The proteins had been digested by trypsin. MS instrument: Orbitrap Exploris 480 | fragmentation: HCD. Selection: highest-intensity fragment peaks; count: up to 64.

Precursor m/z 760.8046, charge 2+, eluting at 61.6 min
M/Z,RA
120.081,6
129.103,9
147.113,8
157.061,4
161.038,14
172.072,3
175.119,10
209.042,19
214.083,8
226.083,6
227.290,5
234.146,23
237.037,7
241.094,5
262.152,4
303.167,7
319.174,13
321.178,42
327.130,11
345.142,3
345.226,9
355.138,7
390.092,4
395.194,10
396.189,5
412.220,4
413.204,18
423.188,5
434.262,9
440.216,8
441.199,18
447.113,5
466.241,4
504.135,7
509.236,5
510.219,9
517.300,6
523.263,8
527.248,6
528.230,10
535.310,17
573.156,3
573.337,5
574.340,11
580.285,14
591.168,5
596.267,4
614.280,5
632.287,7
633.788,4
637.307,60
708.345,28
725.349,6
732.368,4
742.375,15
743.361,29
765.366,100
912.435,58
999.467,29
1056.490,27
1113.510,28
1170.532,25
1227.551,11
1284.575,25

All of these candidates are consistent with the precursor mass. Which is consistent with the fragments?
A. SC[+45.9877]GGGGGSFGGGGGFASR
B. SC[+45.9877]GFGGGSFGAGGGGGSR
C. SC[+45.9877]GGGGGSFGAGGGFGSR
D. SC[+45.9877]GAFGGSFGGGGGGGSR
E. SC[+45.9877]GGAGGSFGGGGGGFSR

Answer: C

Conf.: 0.99
Fragment matches: 120.08 = imm F, 172.07 = int GGG, 175.12 = y1, 209.04 = a2, 237.04 = b2, 262.15 = y2, 319.17 = y3, 390.09 = b5-H2O, 447.11 = b6-H2O, 466.24 = y4, 504.14 = b7-H2O, 523.26 = y5, 580.29 = y6, 591.17 = b8-H2O, 614.28 = y15(2+), 633.79 = y16-H2O(2+), 637.31 = y7, 708.35 = y8, 765.37 = y9, 912.44 = y10, 999.47 = y11, 1056.49 = y12, 1113.51 = y13, 1170.53 = y14, 1227.55 = y15, 1284.58 = y16